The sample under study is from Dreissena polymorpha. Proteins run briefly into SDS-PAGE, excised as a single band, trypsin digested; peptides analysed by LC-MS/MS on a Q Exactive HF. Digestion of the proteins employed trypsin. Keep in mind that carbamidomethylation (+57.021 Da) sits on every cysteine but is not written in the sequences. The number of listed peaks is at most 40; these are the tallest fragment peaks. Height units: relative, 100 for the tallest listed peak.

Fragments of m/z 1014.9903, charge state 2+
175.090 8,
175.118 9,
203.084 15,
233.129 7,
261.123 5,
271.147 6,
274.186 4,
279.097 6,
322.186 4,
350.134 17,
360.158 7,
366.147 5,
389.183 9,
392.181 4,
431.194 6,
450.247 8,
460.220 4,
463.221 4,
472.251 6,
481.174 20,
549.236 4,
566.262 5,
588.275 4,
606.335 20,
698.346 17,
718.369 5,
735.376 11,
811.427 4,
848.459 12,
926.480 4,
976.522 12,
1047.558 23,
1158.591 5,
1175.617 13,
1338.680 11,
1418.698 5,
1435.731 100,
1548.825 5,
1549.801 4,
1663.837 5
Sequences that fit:
  MAYDLPYQAQLEGVQFR | 90%
Modifications: none
Chemical formula: C92H137N23O27S
Calculated mass: 2027.9775 Da
Mass error: -5.6 ppm
Share of listed intensity explained: 84%
Backbone bonds with an ion: 14 of 16
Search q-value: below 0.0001
Protein: Reelin (DPMN_131701, A0A9D4FR46)
Taxon: Dreissena polymorpha
Neutral mass: 2027.966 Da
Order not shown by the fragments: M1-A2, G13-V14
Ion assignments: 175.090: a2, 175.118: y1, 203.084: b2, 233.129: int PY-CO, 261.123: int PY, 279.097: int YD, 322.186: y2, 350.134: int AYD, 366.147: b3, 389.183: int PYQ, 392.181: int YDL, 450.247: y3, 460.220: int PYQA, 463.221: int AYDL, 481.174: b4, 588.275: int PYQAQ, 606.335: y5, 718.369: y12^2, 735.376: y6, 848.459: y7, 976.522: y8, 1047.558: y9, 1158.591: y10-NH3, 1175.617: y10, 1338.680: y11, 1418.698: y12-NH3, 1435.731: y12, 1548.825: y13, 1663.837: y14